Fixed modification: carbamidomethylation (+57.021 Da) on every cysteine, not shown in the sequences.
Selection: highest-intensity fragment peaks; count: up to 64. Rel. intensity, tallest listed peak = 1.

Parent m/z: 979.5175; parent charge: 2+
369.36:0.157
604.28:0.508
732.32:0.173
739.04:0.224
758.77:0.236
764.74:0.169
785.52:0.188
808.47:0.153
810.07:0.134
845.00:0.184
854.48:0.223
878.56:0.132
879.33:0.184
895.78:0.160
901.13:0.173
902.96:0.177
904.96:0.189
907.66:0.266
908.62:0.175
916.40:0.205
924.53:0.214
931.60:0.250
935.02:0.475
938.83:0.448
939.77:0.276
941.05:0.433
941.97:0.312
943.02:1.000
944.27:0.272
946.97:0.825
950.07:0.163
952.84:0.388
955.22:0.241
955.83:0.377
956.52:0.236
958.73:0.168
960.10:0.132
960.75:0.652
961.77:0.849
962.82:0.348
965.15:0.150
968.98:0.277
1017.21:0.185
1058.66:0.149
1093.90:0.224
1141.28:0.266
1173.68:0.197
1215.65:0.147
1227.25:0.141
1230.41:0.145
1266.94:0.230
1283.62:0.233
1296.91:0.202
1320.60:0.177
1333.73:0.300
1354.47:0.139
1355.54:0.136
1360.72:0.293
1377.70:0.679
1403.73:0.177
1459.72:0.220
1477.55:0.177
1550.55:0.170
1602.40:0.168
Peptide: IALALVGM[+15.9949]DPTQQTQIDK
ID confidence: 99%
Close rivals: none found
PTMs: oxidation on M8; Elemental formula: C84H144N22O29S; Precursor mass error: +0.7 ppm; Source protein: phosphopyruvate hydratase (KP509_32G034300, A0A8T2QTX4); Protein positions: 117-134; Organism: Ceratopteris richardii; Observed mass: 1957.020 Da; Order not fixed by the main ion series: I1-A4, T11-Q12, T14-K18
Labelled peaks: b4 at 369.36 | y5 at 604.28 | y6 at 732.32 | y13^2 at 739.04 | b8 at 785.52 | y8 at 961.77 | y8 M+1 at 962.82 | y9 at 1058.66 | y10 at 1173.68 | y11 at 1320.60 | y12-17 at 1360.72 | y12 at 1377.70 | y13-17 at 1459.72

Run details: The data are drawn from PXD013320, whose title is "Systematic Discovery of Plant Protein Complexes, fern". Species sampled: Ceratopteris richardii. Experimental condition: run type: fraction series; material: frond extract; extract: native extract, size exclusion chromatography. The proteins were cleaved with trypsin. Data acquired on Orbitrap Fusion. Expect fragment mass errors of up to 0.5 m/z.